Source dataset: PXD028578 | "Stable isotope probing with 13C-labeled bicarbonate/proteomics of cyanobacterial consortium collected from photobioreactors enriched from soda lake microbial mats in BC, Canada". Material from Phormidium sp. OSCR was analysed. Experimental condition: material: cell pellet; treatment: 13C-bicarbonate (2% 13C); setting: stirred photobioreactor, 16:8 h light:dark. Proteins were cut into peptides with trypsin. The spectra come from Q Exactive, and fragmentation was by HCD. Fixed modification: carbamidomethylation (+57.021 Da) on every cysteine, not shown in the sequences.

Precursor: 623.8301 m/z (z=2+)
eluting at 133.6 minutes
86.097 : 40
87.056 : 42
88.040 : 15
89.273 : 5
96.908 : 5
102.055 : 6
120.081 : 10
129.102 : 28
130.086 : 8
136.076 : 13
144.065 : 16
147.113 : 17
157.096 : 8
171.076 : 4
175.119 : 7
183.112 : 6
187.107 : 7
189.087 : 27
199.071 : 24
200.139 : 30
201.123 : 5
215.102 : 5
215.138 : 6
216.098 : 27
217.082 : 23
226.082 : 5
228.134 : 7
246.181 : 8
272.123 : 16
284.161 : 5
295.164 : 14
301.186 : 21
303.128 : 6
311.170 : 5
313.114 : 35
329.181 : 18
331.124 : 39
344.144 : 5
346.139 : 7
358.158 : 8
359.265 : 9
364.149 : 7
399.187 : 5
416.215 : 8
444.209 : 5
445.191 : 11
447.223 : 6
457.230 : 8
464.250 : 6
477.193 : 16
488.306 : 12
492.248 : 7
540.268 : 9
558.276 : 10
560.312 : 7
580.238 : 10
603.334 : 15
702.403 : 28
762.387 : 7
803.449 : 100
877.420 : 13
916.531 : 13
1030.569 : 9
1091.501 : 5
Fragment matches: 86.097 = L/I immonium; 87.056 = N immonium; 88.040 = a1; 102.055 = E immonium; 129.102 = y1-H2O; 130.086 = y1-NH3; 147.113 = y1; 183.112 = int. TV-H2O; 187.107 = int. VD-CO; 189.087 = a2; 199.071 = b2-H2O; 200.139 = int. NI-CO; 201.123 = int. TV; 215.102 = int. VD; 215.138 = int. IT; 216.098 = int. TN; 217.082 = b2; 228.134 = int. NI; 246.181 = y2; 303.128 = a3; 311.170 = int. TNI-H2O; 313.114 = b3-H2O; 329.181 = int. TNI; 331.124 = b3; 344.144 = int. VDE; 358.158 = int. DEL; 359.265 = y3; 416.215 = a4; 444.209 = b4; 445.191 = int. TVDE; 457.230 = int. VDEL; 488.306 = y4; 603.334 = y5; 702.403 = y6; 803.449 = y7; 916.531 = y8; 1030.569 = y9
Peptide: DTNITVDELVK, 99%
Calculated mass: 1245.6452 Da
Error: +0.3 ppm
Cleavages seen: 9 of 10
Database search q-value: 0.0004
Observed mass: 1245.646 Da